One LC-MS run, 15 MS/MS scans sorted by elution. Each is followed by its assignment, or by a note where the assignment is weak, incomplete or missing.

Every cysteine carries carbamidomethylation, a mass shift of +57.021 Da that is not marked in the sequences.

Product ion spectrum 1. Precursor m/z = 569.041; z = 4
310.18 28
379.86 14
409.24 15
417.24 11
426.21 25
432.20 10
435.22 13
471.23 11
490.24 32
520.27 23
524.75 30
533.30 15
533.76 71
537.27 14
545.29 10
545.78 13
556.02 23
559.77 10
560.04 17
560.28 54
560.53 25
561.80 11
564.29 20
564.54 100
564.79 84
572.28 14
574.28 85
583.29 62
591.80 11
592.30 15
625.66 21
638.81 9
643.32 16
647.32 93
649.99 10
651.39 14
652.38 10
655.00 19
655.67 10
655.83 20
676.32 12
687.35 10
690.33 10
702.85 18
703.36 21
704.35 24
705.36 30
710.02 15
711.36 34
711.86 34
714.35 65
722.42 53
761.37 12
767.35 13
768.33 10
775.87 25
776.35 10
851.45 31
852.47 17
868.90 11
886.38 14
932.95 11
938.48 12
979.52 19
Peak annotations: y2 = 310.18, y3 = 409.24, y5 = 651.39, y6 = 722.42, y7 = 851.45, y8 = 979.52, y13(3+) = 520.27, b4 = 471.23, b5 = 572.28, b6 = 643.32, b7 = 714.35, b8(2+) = 426.21, b9(2+) = 490.24, b10(2+) = 533.76, b11(2+) = 583.29, b12(2+) = 647.32, b13(2+) = 711.36, b14(2+) = 775.87, b18(3+) = 655.00, y9-18(2+) = 545.29, y9-17(2+) = 545.78, b10-18(2+) = 524.75, b11-18(2+) = 574.28, b12-17(2+) = 638.81, b13-17(2+) = 702.85, b14-17(2+) = 767.35, parent-18(4+) = 564.29, parent-17(4+) = 564.54, parent-17(4+) 13C = 564.79, b13(2+) 13C = 711.86
Top hit: QRADTAAHQSVQQEANKVYK isolated at M+1 (0.98)

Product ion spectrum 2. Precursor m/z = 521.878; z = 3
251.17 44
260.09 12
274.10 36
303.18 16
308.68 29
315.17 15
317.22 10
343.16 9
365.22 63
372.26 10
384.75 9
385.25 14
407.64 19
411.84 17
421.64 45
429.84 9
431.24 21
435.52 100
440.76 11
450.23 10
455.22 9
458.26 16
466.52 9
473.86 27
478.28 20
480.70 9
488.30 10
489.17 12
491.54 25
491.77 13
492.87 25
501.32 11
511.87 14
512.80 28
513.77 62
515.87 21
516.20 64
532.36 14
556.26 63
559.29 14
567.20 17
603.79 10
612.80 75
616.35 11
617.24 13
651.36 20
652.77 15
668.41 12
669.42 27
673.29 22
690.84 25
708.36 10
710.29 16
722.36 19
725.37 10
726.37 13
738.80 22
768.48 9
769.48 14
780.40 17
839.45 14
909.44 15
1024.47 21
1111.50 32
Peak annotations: y3 = 303.18, y4 = 431.24, y5 = 559.29, y6 = 722.36, y8(2+) = 480.70, y11(2+) = 652.77, y11(3+) = 435.52, y12(2+) = 710.29, y12(3+) = 473.86, y13(2+) = 738.80, y13(3+) = 492.87, b3 = 260.09, parent-18(3+) = 515.87, parent-17(3+) = 516.20
Top hit: SGDACIAEYQQAGR plus a calcium ion in place of two protons (+37.947 Da), site not determined (0.75)

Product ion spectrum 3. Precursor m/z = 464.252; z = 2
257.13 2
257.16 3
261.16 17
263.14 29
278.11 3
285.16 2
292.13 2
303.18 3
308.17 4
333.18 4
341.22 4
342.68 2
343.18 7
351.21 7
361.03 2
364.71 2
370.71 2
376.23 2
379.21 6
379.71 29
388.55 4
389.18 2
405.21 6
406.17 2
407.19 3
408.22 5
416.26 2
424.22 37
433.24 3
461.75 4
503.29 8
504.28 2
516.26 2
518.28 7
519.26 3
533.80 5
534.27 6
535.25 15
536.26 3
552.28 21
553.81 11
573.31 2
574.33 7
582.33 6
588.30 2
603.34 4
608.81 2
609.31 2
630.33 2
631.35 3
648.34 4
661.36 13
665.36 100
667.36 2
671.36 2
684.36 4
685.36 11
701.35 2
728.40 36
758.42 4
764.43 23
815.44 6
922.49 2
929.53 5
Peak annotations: y2 = 261.16, y3 = 424.22, y4 = 552.28, y5 = 665.36, y5(2+) = 333.18, y6 = 764.43, b2 = 263.14, b3 = 376.23, b4 = 504.28, y3-17 = 407.19, y4-18 = 534.27, y4-17 = 535.25, y5-17 = 648.34, int. YN = 278.11, int. QY = 292.13, int. VIQ = 341.22, int. IQY = 405.21
Top hit: YVIQYNK (0.99)

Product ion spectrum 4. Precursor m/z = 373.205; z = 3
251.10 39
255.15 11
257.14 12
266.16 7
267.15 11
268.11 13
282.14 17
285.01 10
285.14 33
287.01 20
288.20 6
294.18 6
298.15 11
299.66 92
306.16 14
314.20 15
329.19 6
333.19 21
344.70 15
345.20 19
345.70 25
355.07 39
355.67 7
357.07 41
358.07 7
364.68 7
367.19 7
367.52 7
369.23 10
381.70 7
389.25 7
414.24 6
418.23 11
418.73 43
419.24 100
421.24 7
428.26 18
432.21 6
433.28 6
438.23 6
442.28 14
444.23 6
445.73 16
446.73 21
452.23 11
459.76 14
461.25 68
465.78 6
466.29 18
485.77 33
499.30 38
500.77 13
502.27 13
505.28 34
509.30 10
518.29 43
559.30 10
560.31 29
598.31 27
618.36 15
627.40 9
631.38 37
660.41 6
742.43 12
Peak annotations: y4 = 442.28, y5 = 499.30, y6 = 627.40, y6(2+) = 314.20, y7 = 742.43, y8(2+) = 428.26, y9(2+) = 485.77, parent(2+) = 559.30
Top hit: FDLDKGPVAR (0.90)

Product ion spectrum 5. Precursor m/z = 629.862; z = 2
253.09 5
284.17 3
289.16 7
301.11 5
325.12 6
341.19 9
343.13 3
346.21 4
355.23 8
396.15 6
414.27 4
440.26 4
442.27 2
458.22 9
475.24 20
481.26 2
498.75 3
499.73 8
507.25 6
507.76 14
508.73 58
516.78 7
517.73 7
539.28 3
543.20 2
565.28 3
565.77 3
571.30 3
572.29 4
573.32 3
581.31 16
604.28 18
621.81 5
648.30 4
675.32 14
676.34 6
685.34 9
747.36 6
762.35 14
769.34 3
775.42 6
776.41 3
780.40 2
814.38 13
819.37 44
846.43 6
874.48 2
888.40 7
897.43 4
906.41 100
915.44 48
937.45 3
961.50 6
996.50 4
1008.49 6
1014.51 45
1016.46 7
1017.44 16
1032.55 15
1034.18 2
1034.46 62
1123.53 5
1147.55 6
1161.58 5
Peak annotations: y4 = 539.28, y5 = 676.34, y6 = 775.42, y7 = 874.48, y8 = 961.50, y8(2+) = 481.26, y9 = 1032.55, y9(2+) = 516.78, y10(2+) = 573.32
Top hit: LLASVVHTYQK (0.85)

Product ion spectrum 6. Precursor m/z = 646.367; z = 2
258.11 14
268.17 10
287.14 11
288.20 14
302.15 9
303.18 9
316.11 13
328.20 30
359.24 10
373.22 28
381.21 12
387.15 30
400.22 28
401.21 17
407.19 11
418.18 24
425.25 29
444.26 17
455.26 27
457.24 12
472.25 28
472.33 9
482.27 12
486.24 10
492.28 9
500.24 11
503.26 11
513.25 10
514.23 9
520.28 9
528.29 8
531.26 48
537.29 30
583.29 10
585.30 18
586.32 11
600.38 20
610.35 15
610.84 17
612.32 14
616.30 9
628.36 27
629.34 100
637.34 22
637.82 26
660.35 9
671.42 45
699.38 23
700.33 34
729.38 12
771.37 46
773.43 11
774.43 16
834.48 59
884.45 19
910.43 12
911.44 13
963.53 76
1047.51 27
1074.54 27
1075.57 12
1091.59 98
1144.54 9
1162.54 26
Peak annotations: y3 = 359.24, y4 = 472.33, y5 = 600.38, y6 = 671.42, y7 = 834.48, y8 = 963.53, y8(2+) = 482.27, y9 = 1091.59, y10(2+) = 610.35, b3 = 328.20, b4 = 457.24, y9-18(2+) = 537.29, parent-17(2+) = 637.34
Top hit: AKQEYAQLLAR isolated at M+1 (0.99)

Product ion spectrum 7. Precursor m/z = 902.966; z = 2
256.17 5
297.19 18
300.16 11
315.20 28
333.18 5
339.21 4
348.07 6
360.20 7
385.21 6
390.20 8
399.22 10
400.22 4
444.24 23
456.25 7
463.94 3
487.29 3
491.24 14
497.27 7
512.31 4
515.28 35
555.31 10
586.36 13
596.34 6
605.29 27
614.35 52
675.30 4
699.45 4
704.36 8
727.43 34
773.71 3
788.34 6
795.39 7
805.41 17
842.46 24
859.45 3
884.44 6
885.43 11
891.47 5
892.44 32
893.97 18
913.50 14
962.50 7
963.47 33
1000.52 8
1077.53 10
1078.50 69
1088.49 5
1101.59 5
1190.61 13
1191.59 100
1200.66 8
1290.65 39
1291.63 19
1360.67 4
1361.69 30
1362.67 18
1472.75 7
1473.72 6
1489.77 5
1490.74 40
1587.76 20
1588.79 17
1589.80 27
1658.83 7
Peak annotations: y3 = 333.18, y4 = 390.20, y5 = 491.24, y6 = 605.29, y7 = 704.36, y8 = 805.41, y9 = 892.44, y10 = 963.47, y11 = 1078.50, y12 = 1191.59, y13 = 1290.65, y14 = 1361.69, y15 = 1490.74, y16 = 1589.80, y17(2+) = 859.45, b3 = 315.20, b4 = 444.24, b5 = 515.28, b6 = 614.35, b7 = 727.43, b8 = 842.46, b9 = 913.50, b10 = 1000.52, b11 = 1101.59, b12 = 1200.66, b15 = 1472.75, b17 = 1658.83, y15-17 = 1473.72, b3-18 = 297.19, b5-18 = 497.27, b6-18 = 596.34, a6 = 586.36, parent-18(2+) = 893.97, int. VEA = 300.16, int. VEAV = 399.22
Top hit: SKVEAVLDASTVNTGN[+0.9840]AK (0.98)

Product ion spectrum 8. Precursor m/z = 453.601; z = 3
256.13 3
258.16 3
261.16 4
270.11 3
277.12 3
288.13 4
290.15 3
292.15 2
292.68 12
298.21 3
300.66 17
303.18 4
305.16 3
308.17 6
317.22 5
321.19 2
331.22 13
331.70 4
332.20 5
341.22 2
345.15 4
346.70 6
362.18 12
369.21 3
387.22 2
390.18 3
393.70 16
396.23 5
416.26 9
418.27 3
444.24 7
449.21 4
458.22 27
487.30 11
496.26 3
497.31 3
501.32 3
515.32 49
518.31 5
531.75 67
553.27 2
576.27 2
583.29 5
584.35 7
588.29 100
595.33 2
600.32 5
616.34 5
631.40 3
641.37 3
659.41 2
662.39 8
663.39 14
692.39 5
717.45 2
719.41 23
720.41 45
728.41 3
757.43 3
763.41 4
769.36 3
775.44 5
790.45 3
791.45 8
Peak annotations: y2 = 303.18, y3 = 416.26, y4 = 487.30, y5 = 584.35, y5(2+) = 292.68, y6 = 641.37, y6(2+) = 321.19, y7 = 728.41, b3 = 308.17, b5 = 518.31, b6 = 631.40, b8 = 775.44, b8-18 = 757.43
Top hit: AVHPILSGPAIQR (0.90)

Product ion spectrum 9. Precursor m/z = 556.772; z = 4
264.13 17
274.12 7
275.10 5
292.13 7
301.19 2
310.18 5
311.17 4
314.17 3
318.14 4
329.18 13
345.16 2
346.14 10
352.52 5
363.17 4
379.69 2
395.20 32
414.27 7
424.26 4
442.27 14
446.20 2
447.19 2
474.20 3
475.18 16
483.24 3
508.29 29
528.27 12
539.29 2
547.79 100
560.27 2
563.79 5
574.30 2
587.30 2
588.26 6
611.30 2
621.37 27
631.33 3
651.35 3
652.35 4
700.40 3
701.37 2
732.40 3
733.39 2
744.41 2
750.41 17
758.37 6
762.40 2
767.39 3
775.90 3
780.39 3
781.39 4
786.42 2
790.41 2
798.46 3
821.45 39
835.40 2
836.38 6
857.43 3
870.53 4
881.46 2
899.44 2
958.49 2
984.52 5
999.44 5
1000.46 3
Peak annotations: y4 = 483.24, y5 = 611.30, y6 = 758.37, y6(2+) = 379.69, y7 = 857.43, y8 = 958.49, y9(2+) = 528.27, y9(3+) = 352.52, y10(2+) = 563.79, b8 = 836.38, b9 = 999.44, y13-18(2+) = 767.39
Top hit: SGDLKDGYYVAPTVFQGHNR (0.90)

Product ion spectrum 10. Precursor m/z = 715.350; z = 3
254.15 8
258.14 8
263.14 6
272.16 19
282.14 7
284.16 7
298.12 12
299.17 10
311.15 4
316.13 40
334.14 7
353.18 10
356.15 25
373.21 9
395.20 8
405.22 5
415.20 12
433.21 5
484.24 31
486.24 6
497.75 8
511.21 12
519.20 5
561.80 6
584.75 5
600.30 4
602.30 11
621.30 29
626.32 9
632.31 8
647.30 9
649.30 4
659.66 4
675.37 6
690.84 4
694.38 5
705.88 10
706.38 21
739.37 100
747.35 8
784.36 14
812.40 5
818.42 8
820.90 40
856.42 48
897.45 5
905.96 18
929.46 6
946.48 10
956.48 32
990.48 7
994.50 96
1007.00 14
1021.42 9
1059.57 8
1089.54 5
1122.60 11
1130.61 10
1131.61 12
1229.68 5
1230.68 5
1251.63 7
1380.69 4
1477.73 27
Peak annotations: y3 = 395.20, y5 = 621.30, y5(2+) = 311.15, y6 = 784.36, y7 = 897.45, y8 = 994.50, y8(2+) = 497.75, y9 = 1122.60, y9(2+) = 561.80, y10 = 1251.63, y10(2+) = 626.32, y11 = 1380.69, y11(2+) = 690.84, y12 = 1477.73, y12(2+) = 739.37, y13(2+) = 820.90, y14(2+) = 856.42, y15(2+) = 905.96, y16(2+) = 956.48, y17(2+) = 1007.00, b3 = 334.14, b4 = 433.21, b3-18 = 316.13, b4-18 = 415.20, b5-18 = 486.24, b6-18 = 649.30, int. TVA-18 = 254.15, int. EK = 258.14, int. TVA = 272.16, int. PEE = 356.15, int. PEEK = 484.24, int. PIYPE = 600.30, int. PEEKPI = 694.38
Top hit: MTTVAYPEEKPIYPEGYR (0.99)

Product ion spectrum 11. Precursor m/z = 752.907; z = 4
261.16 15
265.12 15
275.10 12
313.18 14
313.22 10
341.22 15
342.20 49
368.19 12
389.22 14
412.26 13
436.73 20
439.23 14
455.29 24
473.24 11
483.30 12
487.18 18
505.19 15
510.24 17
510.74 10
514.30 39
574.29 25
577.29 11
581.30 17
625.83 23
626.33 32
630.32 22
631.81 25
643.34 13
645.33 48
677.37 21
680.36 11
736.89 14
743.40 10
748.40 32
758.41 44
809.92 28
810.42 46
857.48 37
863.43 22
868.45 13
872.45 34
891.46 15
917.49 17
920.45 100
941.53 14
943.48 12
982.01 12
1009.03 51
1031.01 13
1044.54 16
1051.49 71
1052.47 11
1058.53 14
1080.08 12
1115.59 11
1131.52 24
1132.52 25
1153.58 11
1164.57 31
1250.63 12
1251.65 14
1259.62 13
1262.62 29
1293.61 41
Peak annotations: y2 = 261.16, y4 = 389.22, y6 = 574.29, y7 = 645.33, y8 = 758.41, y9 = 857.48, y19(2+) = 1009.03, y20(2+) = 1044.54, y21(2+) = 1080.08, y22(2+) = 1115.59, b4 = 341.22, b5 = 412.26, b6 = 483.30, a4 = 313.22, parent-18(4+) = 748.40
Top hit: AVAVAAGPAAAAAPVEEKTEFTVVLANAGANK (0.90)

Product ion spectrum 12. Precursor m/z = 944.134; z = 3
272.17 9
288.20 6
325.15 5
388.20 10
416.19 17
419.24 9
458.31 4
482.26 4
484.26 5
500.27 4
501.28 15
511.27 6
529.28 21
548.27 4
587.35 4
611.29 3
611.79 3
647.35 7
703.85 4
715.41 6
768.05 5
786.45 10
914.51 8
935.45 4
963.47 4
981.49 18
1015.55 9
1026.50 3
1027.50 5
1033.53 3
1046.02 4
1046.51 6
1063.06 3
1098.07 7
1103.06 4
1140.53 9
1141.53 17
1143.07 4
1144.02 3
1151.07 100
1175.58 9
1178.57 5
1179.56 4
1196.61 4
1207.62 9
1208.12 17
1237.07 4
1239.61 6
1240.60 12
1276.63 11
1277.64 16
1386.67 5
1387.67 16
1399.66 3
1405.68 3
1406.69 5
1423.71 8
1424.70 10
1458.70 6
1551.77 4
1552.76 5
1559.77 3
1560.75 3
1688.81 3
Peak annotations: y5 = 548.27, y6 = 647.35, y19(2+) = 981.49, y22(2+) = 1151.07, y23(2+) = 1207.62, b4 = 416.19, b5 = 529.28, b5-18 = 511.27, a4 = 388.20, a5 = 501.28, y23(2+) 13C = 1208.12
Top hit: TGAWLPLEPVSRPASGEATFDVSSAQR isolated at M+1 (0.60)

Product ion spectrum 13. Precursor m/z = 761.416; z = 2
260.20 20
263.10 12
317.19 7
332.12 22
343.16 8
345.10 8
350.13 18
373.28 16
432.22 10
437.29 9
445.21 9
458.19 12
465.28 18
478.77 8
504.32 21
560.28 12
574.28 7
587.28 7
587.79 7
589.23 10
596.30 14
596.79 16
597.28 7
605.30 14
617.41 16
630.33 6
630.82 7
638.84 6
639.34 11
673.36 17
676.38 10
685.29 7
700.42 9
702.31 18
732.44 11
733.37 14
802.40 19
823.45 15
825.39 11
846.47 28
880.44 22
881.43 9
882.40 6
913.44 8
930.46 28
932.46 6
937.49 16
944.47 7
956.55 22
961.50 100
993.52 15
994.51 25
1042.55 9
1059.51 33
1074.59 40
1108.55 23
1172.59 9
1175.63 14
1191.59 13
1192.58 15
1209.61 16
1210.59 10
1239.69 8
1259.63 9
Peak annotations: y7 = 733.37, y8 = 880.44, y9 = 993.52, b8 = 846.47, b10 = 1074.59, b11-17 = 1172.59, b12-17 = 1259.63
Top hit: ISTNLLFGVEN[+0.9840]SVK (0.40)

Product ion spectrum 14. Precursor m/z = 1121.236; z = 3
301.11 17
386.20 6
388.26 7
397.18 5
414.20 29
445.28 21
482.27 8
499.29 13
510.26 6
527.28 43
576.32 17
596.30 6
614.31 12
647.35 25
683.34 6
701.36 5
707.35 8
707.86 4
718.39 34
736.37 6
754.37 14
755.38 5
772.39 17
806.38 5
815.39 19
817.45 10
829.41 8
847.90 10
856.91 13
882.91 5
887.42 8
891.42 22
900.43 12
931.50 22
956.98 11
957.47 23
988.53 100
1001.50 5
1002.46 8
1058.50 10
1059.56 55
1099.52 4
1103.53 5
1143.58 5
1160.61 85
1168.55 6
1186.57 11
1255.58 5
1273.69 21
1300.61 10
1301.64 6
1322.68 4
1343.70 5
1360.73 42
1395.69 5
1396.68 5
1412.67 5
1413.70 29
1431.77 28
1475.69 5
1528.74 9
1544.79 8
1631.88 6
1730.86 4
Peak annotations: y4 = 388.26, y5 = 445.28, y6 = 576.32, y7 = 647.35, y8 = 718.39, y9 = 817.45, y10 = 931.50, y11 = 988.53, y12 = 1059.56, y13 = 1160.61, y14 = 1273.69, y15 = 1360.73, y16 = 1431.77, y18 = 1631.88, b3 = 301.11, b4 = 414.20, b5 = 527.28, b6 = 614.31, b8 = 772.39, b9 = 829.41, b10 = 957.47, b11 = 1058.50, b12 = 1186.57, b13 = 1300.61, b14 = 1413.70, b15 = 1528.74, y13-17 = 1143.58, y15-17 = 1343.70, b4-17 = 397.18, b5-17 = 510.26, b6-18 = 596.30, b7-18 = 683.34, b8-18 = 754.37, b14-18 = 1395.69, b14-17 = 1396.68, a4 = 386.20, a5 = 499.29
Top hit: N[+0.9840]GQLISSAGQTQNIDTTSLASLTAGNVAAMGGLAK (0.95)

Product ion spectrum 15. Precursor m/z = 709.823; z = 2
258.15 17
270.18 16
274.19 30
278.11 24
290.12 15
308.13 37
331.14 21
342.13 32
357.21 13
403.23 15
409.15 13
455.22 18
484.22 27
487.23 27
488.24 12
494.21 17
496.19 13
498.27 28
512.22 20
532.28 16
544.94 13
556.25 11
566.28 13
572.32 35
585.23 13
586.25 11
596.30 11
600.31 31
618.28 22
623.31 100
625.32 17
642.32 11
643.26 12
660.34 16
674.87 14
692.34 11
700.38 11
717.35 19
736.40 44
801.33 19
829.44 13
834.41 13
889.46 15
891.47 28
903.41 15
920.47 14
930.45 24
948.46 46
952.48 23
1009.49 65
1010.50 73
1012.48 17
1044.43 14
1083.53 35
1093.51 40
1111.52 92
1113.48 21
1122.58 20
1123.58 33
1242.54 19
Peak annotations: y3 = 308.13, y6 = 585.23, b3 = 270.18, b4 = 357.21, b6 = 600.31, b8 = 834.41, b10 = 948.46, b11 = 1111.52, y3-18 = 290.12, y8-18 = 801.33, y10-18 = 1044.43, b10-18 = 930.45, b11-18 = 1093.51, a6 = 572.32, a10 = 920.47, a11 = 1083.53, int. GIS = 258.15, int. GGY = 278.11, int. SGW = 331.14, int. GGYM = 409.15
Top hit: VGISGWSFGGYMSA (0.99)

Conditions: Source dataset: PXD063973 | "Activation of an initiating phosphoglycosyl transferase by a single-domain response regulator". Organism(s): Myxococcus xanthus DK 1622. Experimental condition: strain: DK1622 background; material: cells. The sample was digested using trypsin. Instrument used: Orbitrap Exploris 480. Fragmentation used: HCD.